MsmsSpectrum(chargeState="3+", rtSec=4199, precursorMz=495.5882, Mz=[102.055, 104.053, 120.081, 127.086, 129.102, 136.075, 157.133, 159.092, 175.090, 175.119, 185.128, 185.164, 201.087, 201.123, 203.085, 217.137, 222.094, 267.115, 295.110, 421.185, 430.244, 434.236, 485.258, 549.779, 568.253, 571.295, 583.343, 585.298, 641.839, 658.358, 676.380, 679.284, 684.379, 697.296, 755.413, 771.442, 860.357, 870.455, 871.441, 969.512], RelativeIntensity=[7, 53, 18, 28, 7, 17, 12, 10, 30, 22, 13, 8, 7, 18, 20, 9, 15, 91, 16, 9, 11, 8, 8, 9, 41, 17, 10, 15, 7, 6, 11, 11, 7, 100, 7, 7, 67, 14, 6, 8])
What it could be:
  AMLAEVDALHASTR (almost certain)
Molecular formula: C62H105N19O21S
Calculated monoisotopic mass: 1483.7453 Da
Mass error: -1.7 ppm
Intensity explained: 28%
Bonds covered: 9 of 13
Order not fixed by the main ion series: A1-M2, V6-D7, A11-T13
Peaks accounted for:
immonium E: 102.06
immonium M: 104.05
a2: 175.09
y1: 175.12
b2: 203.09
y4: 434.24
y9(2+): 485.26
y10(2+): 549.78
y5: 571.30
y11(2+): 585.30
y12(2+): 641.84
y6: 684.38
y7: 755.41
y9: 969.51
Probably co-isolated: MYEFMDR, charge 2, m/z 496.20; its peaks: b2 295.11, y3 421.19, y4 568.25, y5 697.30, y6 860.36

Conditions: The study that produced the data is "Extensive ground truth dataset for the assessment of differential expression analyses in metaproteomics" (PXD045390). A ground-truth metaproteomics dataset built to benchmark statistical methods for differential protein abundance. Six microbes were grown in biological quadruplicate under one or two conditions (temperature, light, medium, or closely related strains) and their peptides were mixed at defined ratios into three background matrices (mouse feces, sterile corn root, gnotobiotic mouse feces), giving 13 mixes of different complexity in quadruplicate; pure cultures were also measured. Cleavage enzyme: trypsin. Setup: Orbitrap Exploris 480, HCD.